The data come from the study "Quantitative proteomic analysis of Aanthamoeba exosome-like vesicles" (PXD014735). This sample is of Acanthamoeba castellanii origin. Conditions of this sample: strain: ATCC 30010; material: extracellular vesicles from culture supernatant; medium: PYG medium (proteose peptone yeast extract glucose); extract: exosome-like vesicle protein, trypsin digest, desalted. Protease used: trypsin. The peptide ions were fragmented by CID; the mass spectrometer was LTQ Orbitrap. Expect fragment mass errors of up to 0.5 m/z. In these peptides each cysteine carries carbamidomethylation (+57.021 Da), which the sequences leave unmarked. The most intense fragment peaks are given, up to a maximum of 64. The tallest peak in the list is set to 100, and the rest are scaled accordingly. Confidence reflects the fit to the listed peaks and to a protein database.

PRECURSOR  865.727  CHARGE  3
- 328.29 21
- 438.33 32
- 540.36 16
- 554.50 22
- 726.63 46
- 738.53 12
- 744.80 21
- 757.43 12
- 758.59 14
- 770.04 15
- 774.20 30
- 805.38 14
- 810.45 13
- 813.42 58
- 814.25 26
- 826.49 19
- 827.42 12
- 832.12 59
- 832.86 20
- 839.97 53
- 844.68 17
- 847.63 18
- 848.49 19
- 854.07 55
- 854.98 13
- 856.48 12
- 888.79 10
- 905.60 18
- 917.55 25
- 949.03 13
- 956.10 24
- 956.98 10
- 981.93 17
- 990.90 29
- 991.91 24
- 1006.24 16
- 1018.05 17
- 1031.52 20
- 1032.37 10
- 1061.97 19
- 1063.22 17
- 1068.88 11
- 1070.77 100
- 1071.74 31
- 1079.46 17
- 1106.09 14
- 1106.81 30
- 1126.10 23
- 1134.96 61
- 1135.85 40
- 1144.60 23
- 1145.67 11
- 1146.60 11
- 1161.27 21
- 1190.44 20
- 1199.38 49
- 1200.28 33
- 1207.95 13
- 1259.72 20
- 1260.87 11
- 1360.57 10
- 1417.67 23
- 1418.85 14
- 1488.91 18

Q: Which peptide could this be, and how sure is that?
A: TPEGACAVALHAGTDLNCGDFYQK
Posterior probability: 99%

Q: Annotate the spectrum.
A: y3 at 438.33; y6 at 757.43; y7 at 917.55; y8 at 1031.52; y9 at 1144.60; y10 at 1259.72; y11 at 1360.57; y12 at 1417.67; y13 at 1488.91; y13^2 at 744.80; y14^2 at 813.42; y16^2 at 905.60; y18^2 at 990.90; y19^2 at 1070.77; y20^2 at 1106.09; y21^2 at 1134.96; y22^2 at 1199.38; y23^3 at 832.12; b3 at 328.29; b11^2 at 554.50; b15^2 at 726.63; b17^2 at 839.97; b20^2 at 1006.24; b22^2 at 1161.27; b16-H2O^2 at 774.20; y8 13C at 1032.37; y9 13C at 1145.67; y10 13C at 1260.87; y12 13C at 1418.85